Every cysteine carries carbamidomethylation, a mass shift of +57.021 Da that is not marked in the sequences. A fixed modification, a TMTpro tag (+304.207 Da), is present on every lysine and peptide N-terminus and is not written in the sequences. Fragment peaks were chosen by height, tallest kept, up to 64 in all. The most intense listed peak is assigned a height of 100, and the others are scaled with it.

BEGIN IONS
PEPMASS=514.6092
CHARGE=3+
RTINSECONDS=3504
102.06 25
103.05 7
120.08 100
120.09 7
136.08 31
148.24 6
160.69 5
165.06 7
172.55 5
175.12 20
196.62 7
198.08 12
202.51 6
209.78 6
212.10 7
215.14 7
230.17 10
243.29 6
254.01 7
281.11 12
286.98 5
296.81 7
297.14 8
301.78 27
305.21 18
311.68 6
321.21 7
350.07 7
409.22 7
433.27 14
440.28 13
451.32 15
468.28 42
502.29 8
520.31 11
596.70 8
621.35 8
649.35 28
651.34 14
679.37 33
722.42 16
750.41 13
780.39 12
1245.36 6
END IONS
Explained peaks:
102.06,imm. E
136.08,imm. Y
175.12,y1
305.21,whole tag
409.22,y3
433.27,b1
502.29,b2-H2O
520.31,b2
621.35,a3
649.35,b3
651.34,y5
780.39,y6
Call: QSELEEIYAR - 99%
Formula: C61[13C]7H109N15[15N]2O23
Matched intensity: 31%
Bond coverage: 7 of 9

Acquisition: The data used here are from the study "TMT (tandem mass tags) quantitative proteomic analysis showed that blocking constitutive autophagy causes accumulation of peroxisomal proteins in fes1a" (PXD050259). The sample was sourced from Arabidopsis thaliana. Recorded for this sample: material: seedlings; medium: MS solid medium. Protein digestion was performed with trypsin. Instrument used: Q Exactive HF. Fragmentation used: HCD.